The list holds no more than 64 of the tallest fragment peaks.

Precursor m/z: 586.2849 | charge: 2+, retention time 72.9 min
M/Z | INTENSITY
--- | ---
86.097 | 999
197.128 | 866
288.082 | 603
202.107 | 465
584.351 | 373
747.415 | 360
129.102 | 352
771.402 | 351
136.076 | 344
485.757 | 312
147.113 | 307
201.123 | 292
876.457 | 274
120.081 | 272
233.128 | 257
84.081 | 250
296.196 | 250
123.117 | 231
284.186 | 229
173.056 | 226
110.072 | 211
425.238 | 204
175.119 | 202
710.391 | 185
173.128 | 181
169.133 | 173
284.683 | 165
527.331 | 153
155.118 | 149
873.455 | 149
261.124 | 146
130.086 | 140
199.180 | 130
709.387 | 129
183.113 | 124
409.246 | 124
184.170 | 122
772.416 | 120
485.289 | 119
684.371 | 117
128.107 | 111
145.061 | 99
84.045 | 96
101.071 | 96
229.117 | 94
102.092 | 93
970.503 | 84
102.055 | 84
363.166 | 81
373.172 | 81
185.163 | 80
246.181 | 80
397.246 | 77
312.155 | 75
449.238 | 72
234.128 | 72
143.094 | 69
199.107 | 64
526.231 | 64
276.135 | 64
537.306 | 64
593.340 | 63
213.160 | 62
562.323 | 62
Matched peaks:
  147.113 y1 +K
  246.181 y2 +V
  409.246 y3 +Y
  537.306 y4 +Q
  684.371 y5 +F
  771.402 y6 +S
  173.056 b2 +N[+0.9840]G
  288.082 b3 +D
  129.102 y1-H2O
  130.086 y1-NH3
  145.061 a2
  363.166 int SFQ
  373.172 int GDLS
  526.231 int SFQY
  84.045 imm. Q-NH3
  84.081 imm. K-NH3
  86.097 imm. L/I
  101.071 imm. Q
  120.081 imm. F
  136.076 imm. Y
Proposed peptide: N[+0.9840]GDLSFQYVK (high, 98%)
Mods: deamidation on N1; Theoretical neutral mass: 1170.5557 Da; Error: -0.4 ppm; Species: Mus musculus; Observed mass: 1170.555 Da

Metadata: Sample organism: Mus musculus. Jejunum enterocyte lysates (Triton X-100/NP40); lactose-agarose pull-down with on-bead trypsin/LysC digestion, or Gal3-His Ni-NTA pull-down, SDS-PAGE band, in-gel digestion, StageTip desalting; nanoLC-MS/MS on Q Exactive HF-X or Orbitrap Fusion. Sample conditions: strain: C57BL/6; material: jejunum enterocytes. Proteolytic enzyme: trypsin. The data were collected using HCD fragmentation.